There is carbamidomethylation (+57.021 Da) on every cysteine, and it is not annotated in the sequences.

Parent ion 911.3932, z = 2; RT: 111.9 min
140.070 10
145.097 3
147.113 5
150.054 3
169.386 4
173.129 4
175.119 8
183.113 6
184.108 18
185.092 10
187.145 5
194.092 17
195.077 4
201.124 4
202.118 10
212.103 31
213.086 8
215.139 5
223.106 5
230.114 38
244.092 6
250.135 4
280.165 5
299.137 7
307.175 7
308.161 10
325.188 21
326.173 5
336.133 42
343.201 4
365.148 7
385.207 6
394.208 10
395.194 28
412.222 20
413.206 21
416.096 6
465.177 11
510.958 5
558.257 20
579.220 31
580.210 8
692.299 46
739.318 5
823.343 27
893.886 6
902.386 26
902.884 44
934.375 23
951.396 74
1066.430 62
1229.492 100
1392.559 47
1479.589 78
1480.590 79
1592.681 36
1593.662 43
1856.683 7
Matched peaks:
- internal LS-CO, 173.129
- y1+, 175.119
- internal LS-H2O, 183.113
- internal TL-CO, 187.145
- internal LS, 201.124
- a2+, 202.118
- b2-H2O+, 212.103
- b2-NH3+, 213.086
- internal TL, 215.139
- b2+, 230.114
- internal DQ, 244.092
- b3-H2O+, 325.188
- b3-NH3+, 326.173
- b3+, 343.201
- b4-H2O+, 412.222
- b4-NH3+, 413.206
- y4+, 579.220
- y5+, 692.299
- y6+, 823.343
- prec-H2O++, 902.386
- prec-NH3++, 902.884
- y7-NH3+, 934.375
- y7+, 951.396
- y8+, 1066.430
- y9+, 1229.492
- y10+, 1392.559
- y11+, 1479.589
- y11+ M+1, 1480.590
- y12+, 1592.681
Possible identities:
1) QTLSYYDQMLN[Deamidated]ECR - 90%
Modified residues: deamidation on N11; Formula: C76H116N20O28S2; Precursor error: +0.5 ppm; Share of listed intensity explained: 73%; Bonds covered: 10 of 13; Organism: Bdellovibrio bacteriovorus; Order not shown by the fragments: Q1-T2, N11-C13

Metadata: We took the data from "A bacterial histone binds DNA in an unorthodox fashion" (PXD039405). Sample details: organism: Bdellovibrio bacteriovorus; material: cells; extract: whole cell extract; method: Q Exactive, HCD, 120 min gradient. The digesting enzyme was trypsin. MS2 fragmentation method: HCD.